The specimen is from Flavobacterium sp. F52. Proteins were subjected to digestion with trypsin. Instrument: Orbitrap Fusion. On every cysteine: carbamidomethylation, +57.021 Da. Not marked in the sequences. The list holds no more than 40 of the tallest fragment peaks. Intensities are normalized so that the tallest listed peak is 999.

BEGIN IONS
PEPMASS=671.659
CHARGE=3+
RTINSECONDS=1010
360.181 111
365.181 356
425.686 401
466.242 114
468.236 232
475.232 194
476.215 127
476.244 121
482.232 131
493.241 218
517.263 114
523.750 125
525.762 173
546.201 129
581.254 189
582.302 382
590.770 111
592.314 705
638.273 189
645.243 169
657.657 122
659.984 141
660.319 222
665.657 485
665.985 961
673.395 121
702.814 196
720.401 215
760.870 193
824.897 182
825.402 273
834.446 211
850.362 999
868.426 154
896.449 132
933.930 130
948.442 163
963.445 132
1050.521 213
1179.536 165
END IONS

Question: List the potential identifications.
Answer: TGYREQDLTDNKVQSMK 99%

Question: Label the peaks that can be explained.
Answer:
365.181: y3
425.686: b7^2
466.242: y8-H2O^2
475.232: y4-H2O
476.215: y4-NH3
482.232: b8^2
493.241: y4
523.750: b9-H2O^2
525.762: y9^2
581.254: b10-H2O^2
582.302: y10^2
592.314: y5
638.273: b11-H2O^2
665.657: precursor-H2O^3
665.985: precursor-NH3^3
702.814: b12-NH3^2
720.401: y6
760.870: b13^2
824.897: b14^2
825.402: b14^2 13C
834.446: y7
850.362: b7
868.426: b15^2
933.930: b16^2
963.445: b8
1050.521: y9
1179.536: b10

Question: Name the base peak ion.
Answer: Ion b7 is the peak at m/z 850.362: the first 7 residues (TGYREQD), charge 1+.

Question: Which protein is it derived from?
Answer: Outer membrane receptor proteins, mostly Fe transport (BB050_01758, A0AAC9D1C6, Flavobacterium anhuiense), residues 328 to 344.